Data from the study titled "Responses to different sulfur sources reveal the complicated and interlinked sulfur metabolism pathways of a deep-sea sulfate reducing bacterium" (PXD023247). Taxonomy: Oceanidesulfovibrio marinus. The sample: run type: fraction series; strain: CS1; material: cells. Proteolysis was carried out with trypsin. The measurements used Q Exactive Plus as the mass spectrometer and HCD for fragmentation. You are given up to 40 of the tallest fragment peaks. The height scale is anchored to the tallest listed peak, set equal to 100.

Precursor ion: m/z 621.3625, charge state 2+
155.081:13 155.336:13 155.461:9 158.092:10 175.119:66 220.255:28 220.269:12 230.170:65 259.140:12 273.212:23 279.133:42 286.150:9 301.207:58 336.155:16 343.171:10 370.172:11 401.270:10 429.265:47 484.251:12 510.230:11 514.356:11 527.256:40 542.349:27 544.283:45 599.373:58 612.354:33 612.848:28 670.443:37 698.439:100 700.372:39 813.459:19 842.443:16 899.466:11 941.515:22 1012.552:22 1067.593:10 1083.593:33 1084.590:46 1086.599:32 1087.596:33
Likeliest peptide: [+229.1629]-AQLGVPSGQR
Confidence: firm, 99%
Alternative assignments: none in contention
Chemical formula: C50[13C]4H93N16[15N]O16 | Theoretical neutral mass: 1240.7091 Da | Error: +1.1 ppm | Share of listed intensity explained: 68% | Bonds covered: 6 of 9 | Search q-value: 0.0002 | From protein: Cytidine deaminase (DQK91_14840, A0A6P1ZHK3) | Residues: 61-70 | Species: Oceanidesulfovibrio marinus | Residues the ladder does not order: P6-Q9
Assigned peaks: 698.439 = b5+, 175.119 = y1+, 230.170 = intact tag, 301.207 = b1+, 599.373 = b4+, 429.265 = b2+, 544.283 = y5+, 527.256 = y5-NH3+, 700.372 = y7+, 670.443 = a5+, 612.354 = p-H2O++, 612.848 = p-NH3++, 542.349 = b3+, 273.212 = a1+, 941.515 = y9+, 813.459 = y8+, 370.172 = int(PSGQ), 514.356 = a3+, 158.092 = y1-NH3+, 401.270 = a2+, 343.171 = y3-NH3+, 1067.593 = b9+, 286.150 = y2-NH3+